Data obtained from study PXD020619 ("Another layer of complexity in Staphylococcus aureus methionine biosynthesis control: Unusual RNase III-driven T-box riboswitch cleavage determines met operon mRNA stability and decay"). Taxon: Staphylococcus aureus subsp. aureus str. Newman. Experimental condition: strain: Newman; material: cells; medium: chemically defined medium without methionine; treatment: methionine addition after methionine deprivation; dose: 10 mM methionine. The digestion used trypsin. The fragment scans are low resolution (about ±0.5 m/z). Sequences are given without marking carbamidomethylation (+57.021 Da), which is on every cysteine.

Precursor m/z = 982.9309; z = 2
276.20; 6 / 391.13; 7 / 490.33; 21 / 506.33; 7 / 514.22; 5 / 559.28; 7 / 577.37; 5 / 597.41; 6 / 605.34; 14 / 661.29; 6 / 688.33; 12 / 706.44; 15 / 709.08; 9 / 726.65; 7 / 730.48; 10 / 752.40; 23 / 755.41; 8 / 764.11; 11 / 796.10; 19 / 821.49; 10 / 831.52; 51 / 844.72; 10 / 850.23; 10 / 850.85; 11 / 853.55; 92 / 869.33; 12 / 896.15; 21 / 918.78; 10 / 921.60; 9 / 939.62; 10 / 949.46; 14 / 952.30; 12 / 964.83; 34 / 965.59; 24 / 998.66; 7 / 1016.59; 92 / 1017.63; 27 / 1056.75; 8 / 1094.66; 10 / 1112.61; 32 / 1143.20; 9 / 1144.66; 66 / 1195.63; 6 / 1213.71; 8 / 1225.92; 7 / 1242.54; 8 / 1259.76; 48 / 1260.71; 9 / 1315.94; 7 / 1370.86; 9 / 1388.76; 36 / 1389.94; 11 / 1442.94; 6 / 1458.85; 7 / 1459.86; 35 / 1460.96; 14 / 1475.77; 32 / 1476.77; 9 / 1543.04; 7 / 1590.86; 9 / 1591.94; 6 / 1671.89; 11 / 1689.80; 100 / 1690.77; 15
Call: SSEAMAEDKYTFDVDTR
P(correct): 99%
Lower-ranked matches: none found
Precursor mass error: +0.2 ppm | Intensity explained: 77% | Bond coverage: 13 of 16 | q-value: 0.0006 | Measured neutral mass: 1963.847 Da | Residues the ladder does not order: S2-E3, V14-D15, T16-R17
Fragment annotation:
490.33: y4
506.33: b5
559.28: b6-H2O
577.37: b6
605.34: y5
688.33: b7-H2O
706.44: b7
730.48: y12++
752.40: y6
796.10: y13++
821.49: b8
831.52: y14++
853.55: y7
896.15: y15++ or b16++
939.62: y16++
949.46: b9
998.66: y8-H2O
1016.59: y8
1017.63: y8 M+1
1112.61: b10
1144.66: y9
1195.63: b11-H2O
1213.71: b11
1242.54: y10-NH3
1259.76: y10
1260.71: y10 M+1
1388.76: y11
1389.94: y11 M+1
1459.86: y12
1460.96: y12 M+1
1475.77: b13
1476.77: b13 M+1
1590.86: y13
1591.94: y13 M+1
1671.89: b15-H2O
1689.80: b15
1690.77: b15 M+1